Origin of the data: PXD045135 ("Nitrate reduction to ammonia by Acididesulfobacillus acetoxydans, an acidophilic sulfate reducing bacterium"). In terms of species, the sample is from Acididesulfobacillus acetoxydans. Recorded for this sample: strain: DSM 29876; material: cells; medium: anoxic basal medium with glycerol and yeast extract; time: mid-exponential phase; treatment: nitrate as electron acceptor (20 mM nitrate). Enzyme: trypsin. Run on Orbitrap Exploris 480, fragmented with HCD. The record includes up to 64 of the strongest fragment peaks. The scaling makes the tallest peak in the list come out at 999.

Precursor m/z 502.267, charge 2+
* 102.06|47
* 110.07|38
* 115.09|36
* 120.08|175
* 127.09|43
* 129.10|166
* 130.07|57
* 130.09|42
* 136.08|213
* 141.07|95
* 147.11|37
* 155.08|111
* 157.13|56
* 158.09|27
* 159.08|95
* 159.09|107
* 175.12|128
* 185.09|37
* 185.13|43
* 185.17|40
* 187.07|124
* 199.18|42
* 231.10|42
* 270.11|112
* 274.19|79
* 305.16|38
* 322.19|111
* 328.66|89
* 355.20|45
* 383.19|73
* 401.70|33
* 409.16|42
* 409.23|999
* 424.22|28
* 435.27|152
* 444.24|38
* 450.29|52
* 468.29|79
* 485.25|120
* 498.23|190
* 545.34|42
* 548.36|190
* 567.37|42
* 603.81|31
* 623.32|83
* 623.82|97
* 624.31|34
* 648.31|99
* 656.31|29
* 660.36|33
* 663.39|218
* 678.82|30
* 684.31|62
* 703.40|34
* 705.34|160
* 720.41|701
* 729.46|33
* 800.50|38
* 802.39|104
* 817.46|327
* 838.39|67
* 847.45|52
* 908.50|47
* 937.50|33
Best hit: ADPGDIIFR
How sure: confident
PTMs: none | Elemental formula: C45H70N12O14 | Calculated monoisotopic mass: 1002.5134 Da | Share of listed intensity explained: 54% | Backbone bonds with an ion: 7 of 8 | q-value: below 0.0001 | Protein's organism: Acididesulfobacillus acetoxydans | Precursor neutral mass: 1002.519 Da | Stretches of unproven order: A1-D2
Ion assignments: [(175.12, "y1"), (322.19, "y2"), (435.27, "y3"), (548.36, "y4"), (663.39, "y5"), (720.41, "y6"), (817.46, "y7"), (409.23, "y7 2+"), (187.07, "b2"), (158.09, "y1-NH3"), (305.16, "y2-NH3"), (159.08, "a2"), (127.09, "internal PG-CO"), (155.08, "internal PG"), (270.11, "internal DPG"), (383.19, "internal PGDI"), (120.08, "imm(F)")]